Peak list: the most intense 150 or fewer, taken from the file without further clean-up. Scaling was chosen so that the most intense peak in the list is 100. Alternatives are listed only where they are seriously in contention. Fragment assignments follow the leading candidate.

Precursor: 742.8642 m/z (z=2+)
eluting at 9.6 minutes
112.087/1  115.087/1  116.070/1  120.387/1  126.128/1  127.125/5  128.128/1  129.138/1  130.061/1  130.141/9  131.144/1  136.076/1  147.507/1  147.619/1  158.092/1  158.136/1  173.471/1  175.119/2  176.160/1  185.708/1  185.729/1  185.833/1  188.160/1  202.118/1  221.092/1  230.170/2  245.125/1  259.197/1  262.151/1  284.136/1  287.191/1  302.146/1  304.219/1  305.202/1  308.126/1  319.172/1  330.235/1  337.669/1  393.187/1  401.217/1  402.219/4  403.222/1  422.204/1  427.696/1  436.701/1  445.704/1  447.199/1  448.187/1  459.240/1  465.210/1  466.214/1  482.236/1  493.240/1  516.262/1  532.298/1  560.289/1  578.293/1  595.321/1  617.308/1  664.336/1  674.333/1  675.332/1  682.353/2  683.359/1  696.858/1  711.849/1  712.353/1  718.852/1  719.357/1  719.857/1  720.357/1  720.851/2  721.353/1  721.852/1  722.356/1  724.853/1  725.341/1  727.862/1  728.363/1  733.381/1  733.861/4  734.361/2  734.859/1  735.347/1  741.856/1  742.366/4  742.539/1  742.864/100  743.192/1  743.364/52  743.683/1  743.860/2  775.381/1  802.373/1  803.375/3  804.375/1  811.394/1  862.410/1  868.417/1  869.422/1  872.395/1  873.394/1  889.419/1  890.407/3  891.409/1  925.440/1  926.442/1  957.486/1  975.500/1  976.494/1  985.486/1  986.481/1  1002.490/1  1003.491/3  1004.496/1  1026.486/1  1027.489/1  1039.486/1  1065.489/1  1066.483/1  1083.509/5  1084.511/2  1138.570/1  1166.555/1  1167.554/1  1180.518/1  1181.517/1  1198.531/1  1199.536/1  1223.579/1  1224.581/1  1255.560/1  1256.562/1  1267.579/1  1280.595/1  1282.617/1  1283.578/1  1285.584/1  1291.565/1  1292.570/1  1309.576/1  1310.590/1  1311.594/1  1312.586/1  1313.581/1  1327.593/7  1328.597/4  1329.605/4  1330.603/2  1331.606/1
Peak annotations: [(175.119, "y1 +R"), (262.151, "y2 +S"), (319.172, "y3 +G"), (482.236, "y4 +Y"), (595.321, "y5 +I"), (682.353, "y6 +S"), (811.394, "y7 +E"), (868.417, "y8 +G"), (925.440, "y9 +G"), (1026.486, "y10 +T"), (1083.509, "y11 +G"), (1198.531, "y12 +D"), (287.191, "b1 +[+229.1629]-G"), (402.219, "b2 +D"), (459.240, "b3 +G"), (560.289, "b4 +T"), (617.308, "b5 +G"), (674.333, "b6 +G"), (803.375, "b7 +E"), (890.407, "b8 +S"), (1003.491, "b9 +I"), (1166.555, "b10 +Y"), (1223.579, "b11 +G"), (158.092, "y1-NH3"), (245.125, "y2-NH3"), (302.146, "y3-NH3"), (465.210, "y4-NH3"), (578.293, "y5-NH3"), (664.336, "y6-H2O"), (1065.489, "y11-H2O"), (1180.518, "y12-H2O"), (1181.517, "y12-NH3"), (872.395, "b8-H2O"), (985.486, "b9-H2O"), (259.197, "a1"), (532.298, "a4"), (775.381, "a7"), (862.410, "a8"), (975.500, "a9"), (733.861, "p-H2O++"), (742.864, "p++"), (221.092, "internal-YG"), (308.126, "internal-YGS"), (112.087, "R-NH3 immonium"), (136.076, "Y immonium"), (230.170, "tag ion"), (126.128, "tag reporter"), (127.125, "tag reporter"), (128.128, "tag reporter"), (129.138, "tag reporter"), (130.141, "tag reporter"), (131.144, "tag reporter"), (403.222, "b2 M+1"), (466.214, "y4-NH3 M+1"), (675.332, "b6 M+1"), (683.359, "y6 M+1"), (734.361, "p-H2O++ M+1"), (734.859, "p-H2O++ M+2"), (743.364, "p++ M+1"), (743.860, "p++ M+2"), (804.375, "b7 M+1"), (869.422, "y8 M+1"), (873.394, "b8-H2O M+1"), (891.409, "b8 M+1"), (926.442, "y9 M+1"), (986.481, "b9-H2O M+1"), (1004.496, "b9 M+1"), (1027.489, "y10 M+1"), (1066.483, "y11-H2O M+1"), (1084.511, "y11 M+1"), (1167.554, "b10 M+1"), (1199.536, "y12 M+1"), (1224.581, "b11 M+1")]
Candidate peptides: {"[+229.1629]-GDGTGGESIYGSR": "very high"}
Mods: a TMT 6/10/11-plex tag on the N-terminus
Chemical formula: C58[13C]4H98N17[15N]O24
Calculated monoisotopic mass: 1483.7106 Da
Explained intensity: 85%
Bond coverage: 12 of 12
Protein match: Peptidyl-prolyl cis-trans isomerase (CHLRE_06g284900v5, A8J282)
Precursor neutral mass: 1483.714 Da
Residues whose order the peaks leave open: none

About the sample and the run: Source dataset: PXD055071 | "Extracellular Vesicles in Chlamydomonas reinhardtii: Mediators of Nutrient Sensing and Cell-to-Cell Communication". The sample analysed here came from Chlamydomonas reinhardtii. Sample details: material: extracellular vesicles from culture medium. The digest was prepared with trypsin. MS2 spectra: HCD, acquired on Orbitrap Fusion.